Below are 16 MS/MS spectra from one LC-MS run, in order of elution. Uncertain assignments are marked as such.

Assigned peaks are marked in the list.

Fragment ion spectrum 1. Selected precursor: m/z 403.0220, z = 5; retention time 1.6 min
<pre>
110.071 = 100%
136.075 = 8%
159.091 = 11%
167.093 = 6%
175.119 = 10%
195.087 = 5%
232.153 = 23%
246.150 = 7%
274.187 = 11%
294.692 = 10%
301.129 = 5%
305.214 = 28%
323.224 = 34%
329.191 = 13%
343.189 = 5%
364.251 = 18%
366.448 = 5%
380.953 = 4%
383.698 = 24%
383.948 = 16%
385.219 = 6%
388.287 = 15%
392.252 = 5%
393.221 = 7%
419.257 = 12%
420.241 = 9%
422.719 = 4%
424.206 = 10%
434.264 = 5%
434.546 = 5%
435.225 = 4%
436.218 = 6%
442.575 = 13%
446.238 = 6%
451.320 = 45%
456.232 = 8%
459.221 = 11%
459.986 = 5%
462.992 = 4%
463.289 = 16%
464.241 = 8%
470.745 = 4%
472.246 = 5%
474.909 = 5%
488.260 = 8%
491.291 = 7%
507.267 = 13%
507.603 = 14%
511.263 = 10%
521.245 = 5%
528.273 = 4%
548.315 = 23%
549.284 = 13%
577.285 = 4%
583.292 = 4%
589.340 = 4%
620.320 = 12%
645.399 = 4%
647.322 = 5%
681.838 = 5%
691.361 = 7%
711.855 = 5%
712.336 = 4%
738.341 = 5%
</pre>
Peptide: unidentified

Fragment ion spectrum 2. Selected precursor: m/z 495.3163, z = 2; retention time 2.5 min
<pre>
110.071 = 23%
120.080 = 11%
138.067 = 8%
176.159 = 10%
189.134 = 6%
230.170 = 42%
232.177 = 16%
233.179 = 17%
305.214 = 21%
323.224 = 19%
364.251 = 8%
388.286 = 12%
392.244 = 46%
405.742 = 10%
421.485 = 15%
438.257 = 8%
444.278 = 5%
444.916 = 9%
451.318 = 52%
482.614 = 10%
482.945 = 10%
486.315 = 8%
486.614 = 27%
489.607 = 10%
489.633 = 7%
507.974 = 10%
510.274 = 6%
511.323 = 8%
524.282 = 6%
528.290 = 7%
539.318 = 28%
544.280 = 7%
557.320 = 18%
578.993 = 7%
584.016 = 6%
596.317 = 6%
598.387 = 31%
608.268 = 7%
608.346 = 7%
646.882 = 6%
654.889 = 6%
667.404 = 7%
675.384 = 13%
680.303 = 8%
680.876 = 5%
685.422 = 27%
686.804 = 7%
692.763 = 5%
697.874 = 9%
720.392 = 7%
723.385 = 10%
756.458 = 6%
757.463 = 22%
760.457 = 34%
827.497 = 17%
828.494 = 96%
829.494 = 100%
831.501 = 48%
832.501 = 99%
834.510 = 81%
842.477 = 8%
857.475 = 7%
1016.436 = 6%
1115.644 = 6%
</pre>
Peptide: no peptide assigned

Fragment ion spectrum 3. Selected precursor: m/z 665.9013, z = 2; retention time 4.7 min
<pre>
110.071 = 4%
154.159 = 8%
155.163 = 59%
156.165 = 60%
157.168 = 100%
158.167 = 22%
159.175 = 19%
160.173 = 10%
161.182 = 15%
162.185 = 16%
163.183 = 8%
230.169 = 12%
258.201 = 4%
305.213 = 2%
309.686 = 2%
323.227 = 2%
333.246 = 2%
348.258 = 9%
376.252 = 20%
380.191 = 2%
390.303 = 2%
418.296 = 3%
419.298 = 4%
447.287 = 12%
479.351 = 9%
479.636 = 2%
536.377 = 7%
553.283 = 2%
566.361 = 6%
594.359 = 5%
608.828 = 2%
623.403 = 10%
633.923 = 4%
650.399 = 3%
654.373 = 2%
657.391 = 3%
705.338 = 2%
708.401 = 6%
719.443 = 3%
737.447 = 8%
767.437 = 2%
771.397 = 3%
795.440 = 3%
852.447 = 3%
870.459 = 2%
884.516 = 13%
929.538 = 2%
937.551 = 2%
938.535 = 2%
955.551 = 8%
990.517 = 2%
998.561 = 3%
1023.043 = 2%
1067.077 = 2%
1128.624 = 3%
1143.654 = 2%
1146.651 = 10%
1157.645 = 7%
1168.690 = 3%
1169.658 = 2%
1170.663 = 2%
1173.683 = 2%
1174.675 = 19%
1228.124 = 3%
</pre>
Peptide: no confident match

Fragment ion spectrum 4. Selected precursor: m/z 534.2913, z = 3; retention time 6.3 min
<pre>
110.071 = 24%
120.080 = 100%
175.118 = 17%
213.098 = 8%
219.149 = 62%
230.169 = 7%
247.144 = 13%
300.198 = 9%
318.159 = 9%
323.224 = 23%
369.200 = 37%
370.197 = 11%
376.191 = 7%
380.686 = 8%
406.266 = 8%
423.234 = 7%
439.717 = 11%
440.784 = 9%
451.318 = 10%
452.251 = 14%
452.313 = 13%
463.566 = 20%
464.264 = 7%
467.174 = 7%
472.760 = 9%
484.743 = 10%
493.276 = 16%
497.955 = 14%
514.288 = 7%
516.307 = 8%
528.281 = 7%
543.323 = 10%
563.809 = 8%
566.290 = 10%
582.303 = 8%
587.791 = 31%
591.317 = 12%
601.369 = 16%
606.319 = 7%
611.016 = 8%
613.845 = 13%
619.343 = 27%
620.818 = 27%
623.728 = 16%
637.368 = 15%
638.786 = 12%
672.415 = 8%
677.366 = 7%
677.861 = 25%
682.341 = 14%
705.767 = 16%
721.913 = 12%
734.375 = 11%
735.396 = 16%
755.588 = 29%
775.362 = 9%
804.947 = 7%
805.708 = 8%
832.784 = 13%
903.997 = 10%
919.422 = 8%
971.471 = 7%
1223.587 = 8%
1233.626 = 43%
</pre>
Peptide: not identified

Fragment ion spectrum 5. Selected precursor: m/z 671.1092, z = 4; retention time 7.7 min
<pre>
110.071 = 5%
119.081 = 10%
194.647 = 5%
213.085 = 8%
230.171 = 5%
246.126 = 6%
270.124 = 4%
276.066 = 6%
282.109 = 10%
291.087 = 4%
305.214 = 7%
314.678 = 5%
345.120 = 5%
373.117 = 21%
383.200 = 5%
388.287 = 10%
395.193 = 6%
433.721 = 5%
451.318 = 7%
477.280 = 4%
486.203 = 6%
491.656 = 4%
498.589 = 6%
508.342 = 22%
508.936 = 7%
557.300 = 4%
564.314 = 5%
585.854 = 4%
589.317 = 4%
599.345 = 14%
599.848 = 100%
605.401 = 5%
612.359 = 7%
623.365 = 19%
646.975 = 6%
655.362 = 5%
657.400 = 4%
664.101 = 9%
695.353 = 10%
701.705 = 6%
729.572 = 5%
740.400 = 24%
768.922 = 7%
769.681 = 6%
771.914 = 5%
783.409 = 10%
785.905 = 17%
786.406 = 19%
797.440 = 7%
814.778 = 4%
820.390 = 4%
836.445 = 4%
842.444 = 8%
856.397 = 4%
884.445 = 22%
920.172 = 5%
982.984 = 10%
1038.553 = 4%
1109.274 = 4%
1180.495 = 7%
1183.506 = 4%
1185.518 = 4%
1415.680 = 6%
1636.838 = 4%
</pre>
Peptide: unassigned

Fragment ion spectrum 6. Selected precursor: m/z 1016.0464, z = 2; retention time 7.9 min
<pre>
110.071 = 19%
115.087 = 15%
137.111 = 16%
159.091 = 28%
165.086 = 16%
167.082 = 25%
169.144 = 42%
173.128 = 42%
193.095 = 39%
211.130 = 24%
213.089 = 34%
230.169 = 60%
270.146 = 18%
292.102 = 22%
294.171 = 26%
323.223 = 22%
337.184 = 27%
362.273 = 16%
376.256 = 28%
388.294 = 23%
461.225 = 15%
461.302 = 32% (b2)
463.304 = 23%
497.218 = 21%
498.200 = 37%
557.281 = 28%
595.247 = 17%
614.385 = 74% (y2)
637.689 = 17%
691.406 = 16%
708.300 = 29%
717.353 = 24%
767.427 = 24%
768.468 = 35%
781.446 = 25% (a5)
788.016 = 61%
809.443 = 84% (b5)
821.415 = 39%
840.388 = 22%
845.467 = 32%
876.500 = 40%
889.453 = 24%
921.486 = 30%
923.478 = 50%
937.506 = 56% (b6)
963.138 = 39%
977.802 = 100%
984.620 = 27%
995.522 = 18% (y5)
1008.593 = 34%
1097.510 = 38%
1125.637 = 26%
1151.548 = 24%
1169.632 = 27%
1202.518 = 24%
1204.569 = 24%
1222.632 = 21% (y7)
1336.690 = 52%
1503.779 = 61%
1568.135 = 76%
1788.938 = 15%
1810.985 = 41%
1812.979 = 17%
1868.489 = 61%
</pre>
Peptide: [TMTpro]-GVNSFQVYM[Oxidation]AYK[TMTpro], fairly high, 90%

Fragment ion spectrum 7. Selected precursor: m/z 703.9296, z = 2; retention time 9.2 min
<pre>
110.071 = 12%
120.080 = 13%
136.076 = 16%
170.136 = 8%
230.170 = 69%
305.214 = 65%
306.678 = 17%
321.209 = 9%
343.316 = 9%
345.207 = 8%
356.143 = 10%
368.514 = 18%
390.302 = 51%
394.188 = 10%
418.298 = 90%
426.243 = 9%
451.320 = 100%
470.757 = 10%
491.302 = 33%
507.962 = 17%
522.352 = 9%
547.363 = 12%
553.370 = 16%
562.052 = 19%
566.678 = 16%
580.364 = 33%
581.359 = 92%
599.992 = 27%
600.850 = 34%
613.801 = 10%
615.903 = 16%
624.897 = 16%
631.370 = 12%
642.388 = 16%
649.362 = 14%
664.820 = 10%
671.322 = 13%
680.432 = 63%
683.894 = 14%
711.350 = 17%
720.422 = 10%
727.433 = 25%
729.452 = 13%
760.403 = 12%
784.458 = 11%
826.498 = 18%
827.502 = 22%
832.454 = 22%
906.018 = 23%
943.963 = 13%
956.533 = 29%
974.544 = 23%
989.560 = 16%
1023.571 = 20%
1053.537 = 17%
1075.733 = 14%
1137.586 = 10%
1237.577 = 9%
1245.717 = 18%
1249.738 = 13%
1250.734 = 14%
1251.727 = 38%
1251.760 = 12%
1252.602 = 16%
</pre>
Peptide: unassigned

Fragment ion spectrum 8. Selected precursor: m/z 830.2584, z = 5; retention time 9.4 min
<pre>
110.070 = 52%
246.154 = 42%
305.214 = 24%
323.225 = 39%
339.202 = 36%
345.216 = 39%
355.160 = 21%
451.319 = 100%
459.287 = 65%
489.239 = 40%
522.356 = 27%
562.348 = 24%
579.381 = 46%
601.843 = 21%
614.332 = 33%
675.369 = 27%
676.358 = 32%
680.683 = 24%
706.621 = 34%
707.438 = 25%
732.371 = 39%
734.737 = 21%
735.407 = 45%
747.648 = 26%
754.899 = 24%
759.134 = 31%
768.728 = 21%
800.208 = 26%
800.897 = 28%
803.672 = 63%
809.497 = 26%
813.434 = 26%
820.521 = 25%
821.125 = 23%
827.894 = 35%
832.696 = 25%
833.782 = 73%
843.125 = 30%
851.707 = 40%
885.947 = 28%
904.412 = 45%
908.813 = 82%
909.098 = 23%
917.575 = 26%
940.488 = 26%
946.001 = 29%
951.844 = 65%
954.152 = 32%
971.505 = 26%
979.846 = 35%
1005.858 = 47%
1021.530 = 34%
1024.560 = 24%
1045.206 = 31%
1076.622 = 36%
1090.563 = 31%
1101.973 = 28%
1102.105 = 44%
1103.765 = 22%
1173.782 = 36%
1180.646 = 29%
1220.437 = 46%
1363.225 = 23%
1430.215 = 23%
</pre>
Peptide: no confident match

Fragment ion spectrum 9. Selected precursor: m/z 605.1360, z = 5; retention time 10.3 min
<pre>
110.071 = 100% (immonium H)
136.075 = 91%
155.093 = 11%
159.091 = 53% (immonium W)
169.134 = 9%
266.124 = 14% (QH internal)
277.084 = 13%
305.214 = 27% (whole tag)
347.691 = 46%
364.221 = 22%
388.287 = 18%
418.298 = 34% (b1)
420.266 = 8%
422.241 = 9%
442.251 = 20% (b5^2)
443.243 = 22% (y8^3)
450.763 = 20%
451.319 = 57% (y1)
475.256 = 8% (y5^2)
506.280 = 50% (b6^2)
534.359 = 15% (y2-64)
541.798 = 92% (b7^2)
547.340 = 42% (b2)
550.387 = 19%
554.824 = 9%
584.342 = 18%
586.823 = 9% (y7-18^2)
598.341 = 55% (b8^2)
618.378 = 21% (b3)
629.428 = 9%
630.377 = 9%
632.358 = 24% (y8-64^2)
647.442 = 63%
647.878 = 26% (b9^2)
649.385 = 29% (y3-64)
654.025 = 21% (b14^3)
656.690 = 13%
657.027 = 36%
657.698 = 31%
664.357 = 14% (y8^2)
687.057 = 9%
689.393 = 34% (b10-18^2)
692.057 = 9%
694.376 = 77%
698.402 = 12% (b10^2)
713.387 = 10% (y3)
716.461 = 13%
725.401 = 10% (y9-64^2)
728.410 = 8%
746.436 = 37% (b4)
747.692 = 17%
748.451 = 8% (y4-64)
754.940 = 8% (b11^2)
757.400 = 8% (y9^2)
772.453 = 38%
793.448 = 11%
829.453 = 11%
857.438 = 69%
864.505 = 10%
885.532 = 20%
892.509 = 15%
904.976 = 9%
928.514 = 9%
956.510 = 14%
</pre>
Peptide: [TMTpro]-LEAQHQALVTLWHQLHVDM[Oxidation]K[TMTpro], high, 99%

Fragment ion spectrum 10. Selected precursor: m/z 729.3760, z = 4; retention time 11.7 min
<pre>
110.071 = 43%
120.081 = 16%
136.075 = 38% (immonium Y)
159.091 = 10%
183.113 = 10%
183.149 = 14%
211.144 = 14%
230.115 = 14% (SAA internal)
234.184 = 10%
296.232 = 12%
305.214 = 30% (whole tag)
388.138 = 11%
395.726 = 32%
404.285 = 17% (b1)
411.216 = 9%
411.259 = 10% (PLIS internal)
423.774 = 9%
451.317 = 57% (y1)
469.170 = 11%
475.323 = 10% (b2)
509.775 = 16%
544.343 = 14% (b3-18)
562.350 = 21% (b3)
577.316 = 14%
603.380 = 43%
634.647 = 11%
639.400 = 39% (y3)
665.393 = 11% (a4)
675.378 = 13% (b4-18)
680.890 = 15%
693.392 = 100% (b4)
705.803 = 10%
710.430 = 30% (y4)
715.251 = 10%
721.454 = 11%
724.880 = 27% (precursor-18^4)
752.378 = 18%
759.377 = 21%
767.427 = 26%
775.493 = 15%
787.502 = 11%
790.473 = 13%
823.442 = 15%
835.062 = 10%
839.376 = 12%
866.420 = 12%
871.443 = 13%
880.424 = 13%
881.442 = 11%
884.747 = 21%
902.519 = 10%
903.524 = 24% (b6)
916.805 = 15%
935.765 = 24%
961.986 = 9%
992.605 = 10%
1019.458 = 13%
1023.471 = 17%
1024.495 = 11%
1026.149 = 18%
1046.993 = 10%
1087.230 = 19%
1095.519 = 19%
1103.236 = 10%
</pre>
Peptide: [TMTpro]-VASMPLISSTC[Carbamidomethyl]DM[Oxidation]VSAAYASTK[TMTpro], fairly high, 90%

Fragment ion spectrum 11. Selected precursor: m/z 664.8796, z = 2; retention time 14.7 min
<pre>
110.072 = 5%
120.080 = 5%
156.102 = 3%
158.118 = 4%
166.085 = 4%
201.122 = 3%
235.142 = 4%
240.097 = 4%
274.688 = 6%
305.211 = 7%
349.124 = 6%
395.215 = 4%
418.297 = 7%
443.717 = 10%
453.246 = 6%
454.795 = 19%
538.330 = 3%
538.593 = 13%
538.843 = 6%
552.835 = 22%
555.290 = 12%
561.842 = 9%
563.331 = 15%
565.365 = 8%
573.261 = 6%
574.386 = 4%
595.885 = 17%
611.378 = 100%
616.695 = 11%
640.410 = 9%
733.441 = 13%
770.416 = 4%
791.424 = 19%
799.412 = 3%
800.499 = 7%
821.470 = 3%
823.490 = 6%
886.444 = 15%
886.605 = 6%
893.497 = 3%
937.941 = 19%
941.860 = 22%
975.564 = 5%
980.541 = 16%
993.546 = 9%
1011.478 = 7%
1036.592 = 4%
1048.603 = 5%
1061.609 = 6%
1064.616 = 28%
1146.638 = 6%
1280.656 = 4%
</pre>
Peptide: none found

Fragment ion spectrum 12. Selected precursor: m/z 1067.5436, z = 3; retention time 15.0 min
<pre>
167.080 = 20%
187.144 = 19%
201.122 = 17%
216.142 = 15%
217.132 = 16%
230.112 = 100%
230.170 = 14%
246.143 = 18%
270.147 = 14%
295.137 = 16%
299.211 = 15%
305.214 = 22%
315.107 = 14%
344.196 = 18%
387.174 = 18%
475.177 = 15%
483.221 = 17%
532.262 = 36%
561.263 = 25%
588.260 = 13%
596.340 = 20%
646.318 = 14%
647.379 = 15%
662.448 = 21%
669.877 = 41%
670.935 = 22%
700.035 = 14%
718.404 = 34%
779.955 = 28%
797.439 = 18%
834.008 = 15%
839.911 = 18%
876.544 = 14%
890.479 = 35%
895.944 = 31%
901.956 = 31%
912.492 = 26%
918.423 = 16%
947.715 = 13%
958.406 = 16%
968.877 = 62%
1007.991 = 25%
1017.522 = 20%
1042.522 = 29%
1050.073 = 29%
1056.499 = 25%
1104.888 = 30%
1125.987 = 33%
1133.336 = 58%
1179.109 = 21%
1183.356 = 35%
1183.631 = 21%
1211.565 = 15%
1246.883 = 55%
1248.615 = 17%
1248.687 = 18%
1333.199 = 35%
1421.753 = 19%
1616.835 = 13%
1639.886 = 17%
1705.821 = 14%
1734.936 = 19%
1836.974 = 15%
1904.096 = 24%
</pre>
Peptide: unknown

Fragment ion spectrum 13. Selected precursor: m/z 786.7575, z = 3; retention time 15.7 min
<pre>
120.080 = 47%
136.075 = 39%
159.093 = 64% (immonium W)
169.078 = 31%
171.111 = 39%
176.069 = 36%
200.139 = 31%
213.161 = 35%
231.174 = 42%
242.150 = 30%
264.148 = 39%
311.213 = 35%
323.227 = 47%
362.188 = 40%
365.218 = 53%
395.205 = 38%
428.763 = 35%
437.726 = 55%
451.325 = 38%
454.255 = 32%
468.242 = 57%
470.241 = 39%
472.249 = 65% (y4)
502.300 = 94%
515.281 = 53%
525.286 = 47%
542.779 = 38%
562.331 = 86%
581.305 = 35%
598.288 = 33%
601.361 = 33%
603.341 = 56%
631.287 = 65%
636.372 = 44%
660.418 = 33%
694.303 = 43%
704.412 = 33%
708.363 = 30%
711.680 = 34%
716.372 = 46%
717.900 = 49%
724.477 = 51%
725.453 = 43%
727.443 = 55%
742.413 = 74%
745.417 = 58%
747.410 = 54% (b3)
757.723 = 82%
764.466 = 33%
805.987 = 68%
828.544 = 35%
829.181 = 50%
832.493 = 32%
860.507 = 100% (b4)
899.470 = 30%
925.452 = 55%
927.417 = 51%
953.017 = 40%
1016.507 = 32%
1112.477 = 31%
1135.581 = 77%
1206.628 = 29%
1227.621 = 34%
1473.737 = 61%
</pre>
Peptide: [TMTpro]-WQQLWETPTLLWEAPR, very low, 25%; else other, medium, 75%

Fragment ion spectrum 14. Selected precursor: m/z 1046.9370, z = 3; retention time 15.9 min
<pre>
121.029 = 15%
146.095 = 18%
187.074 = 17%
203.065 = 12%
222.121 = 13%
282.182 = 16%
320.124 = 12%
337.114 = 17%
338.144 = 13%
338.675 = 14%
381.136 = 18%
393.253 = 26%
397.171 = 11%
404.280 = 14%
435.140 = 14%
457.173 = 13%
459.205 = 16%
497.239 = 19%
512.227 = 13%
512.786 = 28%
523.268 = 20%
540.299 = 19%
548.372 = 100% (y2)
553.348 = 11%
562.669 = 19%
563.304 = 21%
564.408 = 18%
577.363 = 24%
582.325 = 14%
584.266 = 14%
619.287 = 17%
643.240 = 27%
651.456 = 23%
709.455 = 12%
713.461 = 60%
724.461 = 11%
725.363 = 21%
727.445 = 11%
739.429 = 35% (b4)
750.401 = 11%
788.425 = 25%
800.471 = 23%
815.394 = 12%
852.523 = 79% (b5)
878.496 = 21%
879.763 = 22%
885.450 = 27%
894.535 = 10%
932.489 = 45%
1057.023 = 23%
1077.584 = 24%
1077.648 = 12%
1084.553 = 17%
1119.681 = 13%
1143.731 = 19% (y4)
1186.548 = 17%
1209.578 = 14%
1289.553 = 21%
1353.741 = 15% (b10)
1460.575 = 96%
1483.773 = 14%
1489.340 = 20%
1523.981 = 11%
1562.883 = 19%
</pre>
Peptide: [TMTpro]-GYTLLSEGIDEMVGIIYK[TMTpro]PK[TMTpro], medium, 70%; else other, very low, 30%

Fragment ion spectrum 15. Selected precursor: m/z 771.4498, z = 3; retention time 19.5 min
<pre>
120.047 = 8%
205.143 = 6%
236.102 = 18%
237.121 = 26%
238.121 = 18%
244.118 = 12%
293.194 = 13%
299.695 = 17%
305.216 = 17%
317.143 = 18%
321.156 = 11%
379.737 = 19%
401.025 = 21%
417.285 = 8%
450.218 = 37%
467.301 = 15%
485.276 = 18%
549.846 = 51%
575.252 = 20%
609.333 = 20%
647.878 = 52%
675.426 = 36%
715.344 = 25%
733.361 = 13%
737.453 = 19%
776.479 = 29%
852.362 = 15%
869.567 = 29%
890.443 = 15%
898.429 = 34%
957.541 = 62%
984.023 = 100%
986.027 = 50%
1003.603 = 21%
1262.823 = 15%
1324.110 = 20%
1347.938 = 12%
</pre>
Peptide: unknown

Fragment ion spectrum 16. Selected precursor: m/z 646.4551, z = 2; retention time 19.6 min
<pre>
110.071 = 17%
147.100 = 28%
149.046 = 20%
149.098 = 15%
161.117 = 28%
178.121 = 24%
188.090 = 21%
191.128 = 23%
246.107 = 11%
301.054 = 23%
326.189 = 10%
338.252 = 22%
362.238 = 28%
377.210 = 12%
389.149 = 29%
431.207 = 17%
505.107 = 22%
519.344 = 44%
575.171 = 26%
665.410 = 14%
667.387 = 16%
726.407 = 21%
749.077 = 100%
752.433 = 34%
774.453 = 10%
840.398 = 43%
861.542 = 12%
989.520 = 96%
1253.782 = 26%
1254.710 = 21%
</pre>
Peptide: none found

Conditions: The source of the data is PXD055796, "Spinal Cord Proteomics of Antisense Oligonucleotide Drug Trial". The analysed material came from Homo sapiens. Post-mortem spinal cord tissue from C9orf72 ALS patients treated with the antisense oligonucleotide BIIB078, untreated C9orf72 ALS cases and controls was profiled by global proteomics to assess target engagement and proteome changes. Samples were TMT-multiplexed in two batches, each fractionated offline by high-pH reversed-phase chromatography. Urea lysis, LysC/trypsin digestion, HLB desalting, TMT labelling with a pooled internal standard per batch, high-pH reversed-phase offline fractionation, nano C18 180-min gradient, data-dependent HCD MS/MS on Orbitrap Astral. The sample: run type: fraction series; material: spinal cord tissue; extract: high-pH reversed-phase peptide fraction; fraction: 25. Proteins were subjected to digestion with trypsin. Mass spectrometer Orbitrap Astral, fragmentation HCD.